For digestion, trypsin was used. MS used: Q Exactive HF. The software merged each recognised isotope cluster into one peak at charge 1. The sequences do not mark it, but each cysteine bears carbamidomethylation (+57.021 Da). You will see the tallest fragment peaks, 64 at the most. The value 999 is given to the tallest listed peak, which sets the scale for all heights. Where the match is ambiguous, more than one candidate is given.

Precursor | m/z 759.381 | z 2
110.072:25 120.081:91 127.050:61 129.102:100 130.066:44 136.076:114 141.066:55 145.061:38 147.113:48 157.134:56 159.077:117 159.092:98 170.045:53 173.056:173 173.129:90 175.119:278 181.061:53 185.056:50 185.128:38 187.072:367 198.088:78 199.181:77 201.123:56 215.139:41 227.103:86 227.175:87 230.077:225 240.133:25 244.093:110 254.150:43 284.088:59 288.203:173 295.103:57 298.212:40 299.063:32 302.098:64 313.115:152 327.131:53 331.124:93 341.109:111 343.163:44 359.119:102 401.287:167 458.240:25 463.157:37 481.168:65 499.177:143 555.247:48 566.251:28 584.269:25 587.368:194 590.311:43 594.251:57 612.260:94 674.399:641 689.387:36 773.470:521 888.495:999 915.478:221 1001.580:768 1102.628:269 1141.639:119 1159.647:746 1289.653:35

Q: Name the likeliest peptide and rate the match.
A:
#1 GDGEGTLDVSWLLR [99%]

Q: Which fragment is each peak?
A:
ion	m/z
int(GT-H2O)	141.066
a2	145.061
int(GT)	159.077
imm. W	159.092
b2	173.056
y1	175.119
int(GE)	187.072
int(LL-CO)	199.181
int(TL)	215.139
int(LL)	227.175
b3	230.077
int(GEG)	244.093
int(DGE-H2O)	284.088
y2	288.203
int(DGE)	302.098
a4	331.124
b4-H2O	341.109
b4	359.119
y3	401.287
b6-H2O	499.177
y4	587.368
b7-H2O	612.260
y5	674.399
y6	773.470
y7	888.495
y8	1001.580
y9	1102.628
y10-H2O	1141.639
y10	1159.647

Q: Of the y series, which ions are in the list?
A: y1, y2, y3, y4, y5, y6, y7, y8, y9 and y10.

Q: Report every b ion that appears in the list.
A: b2, b3 and b4.

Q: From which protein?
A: Riboflavin kinase (BJF96_g2902, A0A366P7M9), residues 200 to 213.

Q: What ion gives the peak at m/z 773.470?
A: The peak at m/z 773.470 is y6: the last 6 residues (VSWLLR), charge 1+.